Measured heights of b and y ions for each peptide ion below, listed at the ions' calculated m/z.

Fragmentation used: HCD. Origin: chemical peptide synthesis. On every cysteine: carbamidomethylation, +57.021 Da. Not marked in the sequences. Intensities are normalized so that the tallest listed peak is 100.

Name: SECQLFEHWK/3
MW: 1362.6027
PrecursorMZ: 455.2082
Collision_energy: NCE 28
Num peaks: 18
147.1128 8 y1
217.0819 39 b2
235.6292 3 y3²⁺
300.1505 1 y4²⁺
333.1921 26 y2
373.6847 14 y5²⁺
377.1125 6 b3
430.2267 11 y6²⁺
470.2510 19 y3
494.2560 6 y7²⁺
505.1711 6 b4
574.2713 100 y8²⁺
599.2936 26 y4
618.2552 7 b5
638.7926 10 y9²⁺
746.3621 46 y5
859.4461 38 y6
987.5047 4 y7

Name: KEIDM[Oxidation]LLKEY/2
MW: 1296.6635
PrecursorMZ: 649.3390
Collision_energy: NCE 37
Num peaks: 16
182.0812 95 y1
258.1448 42 b2
311.1237 11 y2
317.1493 5 b5²⁺
371.2289 58 b3
439.2187 100 y3
486.2558 42 b4
552.3028 26 y4
558.8021 16 b9²⁺
633.2913 37 b5
746.3753 84 b6
812.4222 11 y6
859.4594 68 b7
927.4492 5 y7
987.5543 11 b8
1040.5332 11 y8

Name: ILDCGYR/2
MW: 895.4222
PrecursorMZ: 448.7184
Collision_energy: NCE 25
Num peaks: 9
175.1190 2 y1
227.1754 20 b2
335.6343 1 y5²⁺
342.2024 3 b3
392.1763 6 y6²⁺
395.2037 5 y3
555.2344 19 y4
670.2614 100 y5
783.3454 35 y6